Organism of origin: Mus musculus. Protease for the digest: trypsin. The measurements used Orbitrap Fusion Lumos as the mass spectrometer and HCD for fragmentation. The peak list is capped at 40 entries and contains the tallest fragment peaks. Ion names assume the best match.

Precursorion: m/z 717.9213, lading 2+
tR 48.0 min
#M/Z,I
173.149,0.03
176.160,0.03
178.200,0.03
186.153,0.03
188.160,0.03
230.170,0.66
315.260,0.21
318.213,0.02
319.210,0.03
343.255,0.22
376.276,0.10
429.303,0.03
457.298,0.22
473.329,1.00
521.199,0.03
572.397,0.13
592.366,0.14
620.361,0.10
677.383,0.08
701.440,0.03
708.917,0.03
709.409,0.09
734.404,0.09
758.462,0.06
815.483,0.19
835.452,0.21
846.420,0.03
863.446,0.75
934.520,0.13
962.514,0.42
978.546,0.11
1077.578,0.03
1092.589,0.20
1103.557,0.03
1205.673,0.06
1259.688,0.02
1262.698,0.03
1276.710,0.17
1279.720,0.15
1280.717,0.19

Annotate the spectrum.
376.28 y1+ +K(tmt); 473.33 y2+ +P; 572.40 y3+ +V; 701.44 y4+ +E; 758.46 y5+ +G; 815.48 y6+ +G; 978.55 y7+ +Y; 1092.59 y8+ +N; 343.26 b1+ +(tmt)-I; 457.30 b2+ +N; 620.36 b3+ +Y; 677.38 b4+ +G; 734.40 b5+ +G; 863.45 b6+ +E; 962.51 b7+ +V; 846.42 b6-NH3+; 315.26 a1+; 429.30 a2+; 592.37 a3+; 835.45 a6+; 934.52 a7+; 708.92 p-H2O++; 709.41 p-NH3++; 230.17 whole tag

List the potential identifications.
(tmt)-INYGGEVPK(tmt) (99%)

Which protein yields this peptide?
SEC14-like protein 4 (Sec14l4, Q8R0F9), residues 258 to 266.

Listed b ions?
b1, b2, b3, b4, b5, b6 and b7.

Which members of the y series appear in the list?
y1, y2, y3, y4, y5, y6, y7 and y8.

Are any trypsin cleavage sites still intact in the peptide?
There are none.